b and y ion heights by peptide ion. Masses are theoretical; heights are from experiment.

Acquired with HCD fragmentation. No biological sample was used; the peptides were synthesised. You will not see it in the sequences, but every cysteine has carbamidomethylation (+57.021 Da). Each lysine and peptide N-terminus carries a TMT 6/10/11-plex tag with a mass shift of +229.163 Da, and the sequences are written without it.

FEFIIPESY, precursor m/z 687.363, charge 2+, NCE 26
• (182.081, 3) <y1>
• (269.113, 9) <y2>
• (495.209, 46) <y4>
• (506.281, 2) <b2>
• (608.293, 2) <y5>
• (653.350, 7) <b3>
• (766.434, 37) <b4>
• (879.518, 100) <b5>
• (1105.613, 10) <b7>
• (1192.645, 1) <b8>

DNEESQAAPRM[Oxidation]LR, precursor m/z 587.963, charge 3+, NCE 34
• (175.119, 100) <y1>
• (288.203, 16) <y2>
• (344.700, 13) <y5++>
• (345.197, 53) <b1>
• (380.218, 10) <y6++>
• (415.737, 6) <y7++>
• (435.238, 3) <y3>
• (459.240, 20) <b2>
• (523.282, 94) <y9++>
• (652.325, 2) <y11++>
• (664.326, 4) <b10++>
• (688.392, 2) <y5>
• (709.346, 16) <y12++>
• (717.325, 49) <b4>
• (737.843, 6) <b11++>
• (794.385, 19) <b12++>
• (1003.453, 1) <b7>

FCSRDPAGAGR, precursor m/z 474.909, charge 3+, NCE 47
• (175.119, 92) <y1>
• (232.140, 8) <y2>
• (303.178, 6) <y3>
• (360.199, 27) <y4>
• (377.239, 24) <b1>
• (390.705, 10) <b4++>
• (431.236, 31) <y5>
• (448.218, 22) <b5++>
• (528.289, 100) <y6>
• (537.269, 26) <b2>
• (560.774, 8) <b8++>
• (596.293, 12) <b9++>
• (624.301, 9) <b3>
• (643.316, 3) <y7>

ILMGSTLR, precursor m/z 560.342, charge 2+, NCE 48
• (175.119, 100) <y1>
• (288.203, 12) <y2>
• (343.254, 60) <b1>
• (389.251, 4) <y3>
• (456.338, 46) <b2>
• (476.283, 2) <y4>
• (533.304, 6) <y5>
• (587.379, 14) <b3>
• (644.400, 19) <b4>
• (664.345, 5) <y6>
• (731.432, 12) <b5>
• (777.429, 8) <y7>
• (832.480, 2) <b6>